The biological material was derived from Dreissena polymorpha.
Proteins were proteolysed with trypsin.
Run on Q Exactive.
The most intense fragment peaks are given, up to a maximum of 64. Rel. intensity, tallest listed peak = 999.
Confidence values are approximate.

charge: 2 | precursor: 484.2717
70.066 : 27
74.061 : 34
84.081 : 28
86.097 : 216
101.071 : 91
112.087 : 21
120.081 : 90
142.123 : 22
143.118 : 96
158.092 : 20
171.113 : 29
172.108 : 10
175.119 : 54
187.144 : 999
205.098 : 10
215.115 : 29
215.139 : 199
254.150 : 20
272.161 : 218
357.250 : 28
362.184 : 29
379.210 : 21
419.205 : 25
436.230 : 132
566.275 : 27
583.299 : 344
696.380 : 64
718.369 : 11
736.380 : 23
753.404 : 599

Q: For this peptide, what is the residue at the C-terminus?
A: Arginine, written R.

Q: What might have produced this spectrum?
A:
- TLGIFGFGR	very high

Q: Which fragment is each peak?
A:
a1 74.06
imm L/I 86.10
imm R-NH3 112.09
imm F 120.08
internal LG-CO 143.12
y1-NH3 158.09
internal LG 171.11
y1 175.12
a2 187.14
internal FG 205.10
y2-NH3 215.12
b2 215.14
b3-H2O 254.15
b3 272.16
y3-NH3 362.18
y3 379.21
y4-NH3 419.21
y4 436.23
y5-NH3 566.28
y5 583.30
y6 696.38
y7-NH3 736.38
y7 753.40